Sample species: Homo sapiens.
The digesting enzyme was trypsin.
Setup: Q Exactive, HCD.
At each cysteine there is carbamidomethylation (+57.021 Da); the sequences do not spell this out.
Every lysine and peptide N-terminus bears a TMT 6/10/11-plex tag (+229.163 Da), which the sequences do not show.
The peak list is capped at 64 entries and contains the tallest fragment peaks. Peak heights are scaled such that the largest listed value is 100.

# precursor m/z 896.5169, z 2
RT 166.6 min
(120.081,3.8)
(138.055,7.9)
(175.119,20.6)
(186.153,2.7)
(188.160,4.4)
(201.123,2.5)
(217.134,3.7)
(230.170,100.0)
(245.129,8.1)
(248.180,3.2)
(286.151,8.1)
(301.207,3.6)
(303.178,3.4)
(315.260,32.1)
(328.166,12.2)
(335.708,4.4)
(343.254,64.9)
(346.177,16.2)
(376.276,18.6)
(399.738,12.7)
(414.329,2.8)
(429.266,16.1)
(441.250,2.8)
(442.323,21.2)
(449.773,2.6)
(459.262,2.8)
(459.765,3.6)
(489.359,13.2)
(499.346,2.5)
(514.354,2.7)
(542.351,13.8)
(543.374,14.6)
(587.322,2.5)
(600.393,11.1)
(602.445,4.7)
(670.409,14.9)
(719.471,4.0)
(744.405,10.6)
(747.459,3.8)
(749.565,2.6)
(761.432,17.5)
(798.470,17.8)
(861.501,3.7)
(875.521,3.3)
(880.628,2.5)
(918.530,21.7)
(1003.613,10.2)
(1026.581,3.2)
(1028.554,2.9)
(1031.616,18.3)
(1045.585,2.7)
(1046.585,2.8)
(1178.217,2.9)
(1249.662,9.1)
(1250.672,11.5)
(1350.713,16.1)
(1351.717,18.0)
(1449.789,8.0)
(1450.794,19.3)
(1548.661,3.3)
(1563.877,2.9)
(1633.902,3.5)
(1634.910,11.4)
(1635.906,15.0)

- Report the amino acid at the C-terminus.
  R, that is, arginine.

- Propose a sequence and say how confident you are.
  IVTGFNGIPFTIQR
Chance of being right: 99%

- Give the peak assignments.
  120.08 Imm-F, 175.12 y1, 201.12 int. VT, 217.13 int. PF-CO, 230.17 whole tag, 245.13 int. PF, 286.15 y2-NH3, 303.18 y2, 315.26 a1, 328.17 int. PFT-H2O, 343.25 b1, 346.18 int. PFT, 414.33 a2, 442.32 b2, 459.26 int. IPFT, 543.37 b3, 587.32 int. PFTIQ, 600.39 b4, 719.47 a5, 744.41 y6-NH3, 747.46 b5, 761.43 y6, 861.50 b6, 918.53 b7, 1003.61 a8, 1028.55 y9-NH3, 1031.62 b8, 1045.59 y9, 1046.59 y9 M+1, 1249.66 y11, 1250.67 y11 M+1, 1350.71 y12, 1351.72 y12 M+1, 1449.79 y13